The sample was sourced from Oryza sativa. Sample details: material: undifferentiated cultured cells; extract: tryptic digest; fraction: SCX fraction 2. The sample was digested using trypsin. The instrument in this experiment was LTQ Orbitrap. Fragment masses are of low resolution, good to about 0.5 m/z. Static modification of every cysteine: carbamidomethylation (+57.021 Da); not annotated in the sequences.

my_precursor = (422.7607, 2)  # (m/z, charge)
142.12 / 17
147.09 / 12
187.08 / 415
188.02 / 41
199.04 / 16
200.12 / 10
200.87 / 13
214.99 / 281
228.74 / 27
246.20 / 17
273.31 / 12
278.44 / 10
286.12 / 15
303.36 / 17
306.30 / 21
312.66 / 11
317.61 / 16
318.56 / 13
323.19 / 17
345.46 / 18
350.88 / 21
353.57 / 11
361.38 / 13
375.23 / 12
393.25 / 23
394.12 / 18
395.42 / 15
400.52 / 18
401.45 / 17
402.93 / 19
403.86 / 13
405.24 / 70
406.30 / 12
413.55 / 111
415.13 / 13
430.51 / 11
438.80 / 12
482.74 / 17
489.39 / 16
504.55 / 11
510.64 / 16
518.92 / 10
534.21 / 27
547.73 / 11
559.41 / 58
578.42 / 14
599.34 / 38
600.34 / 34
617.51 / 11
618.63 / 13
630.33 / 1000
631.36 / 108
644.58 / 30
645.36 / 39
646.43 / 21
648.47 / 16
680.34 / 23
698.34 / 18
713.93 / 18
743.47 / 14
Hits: {"TLAEIAVK": 0.99}
Chemical formula: C38H69N9O12; Precursor mass error: +0.3 ppm; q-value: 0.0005; Neutral mass: 843.507 Da; Residues whose order the peaks leave open: T1-L2, E4-A6, V7-K8
Annotation:
142.12 / 17 none
147.09 / 12 none
187.08 / 415 a2
188.02 / 41 none
199.04 / 16 none
200.12 / 10 none
200.87 / 13 none
214.99 / 281 b2
228.74 / 27 none
246.20 / 17 none
273.31 / 12 none
278.44 / 10 none
286.12 / 15 none
303.36 / 17 none
306.30 / 21 none
312.66 / 11 none
317.61 / 16 none
318.56 / 13 none
323.19 / 17 none
345.46 / 18 none
350.88 / 21 none
353.57 / 11 none
361.38 / 13 none
375.23 / 12 none
393.25 / 23 none
394.12 / 18 none
395.42 / 15 none
400.52 / 18 none
401.45 / 17 none
402.93 / 19 none
403.86 / 13 none
405.24 / 70 none
406.30 / 12 none
413.55 / 111 parent-H2O^2+
415.13 / 13 none
430.51 / 11 none
438.80 / 12 none
482.74 / 17 none
489.39 / 16 none
504.55 / 11 none
510.64 / 16 none
518.92 / 10 none
534.21 / 27 none
547.73 / 11 none
559.41 / 58 y5
578.42 / 14 none
599.34 / 38 b6
600.34 / 34 none
617.51 / 11 none
618.63 / 13 none
630.33 / 1000 y6
631.36 / 108 y6 M+1
644.58 / 30 none
645.36 / 39 none
646.43 / 21 none
648.47 / 16 none
680.34 / 23 b7-H2O
698.34 / 18 none
713.93 / 18 none
743.47 / 14 none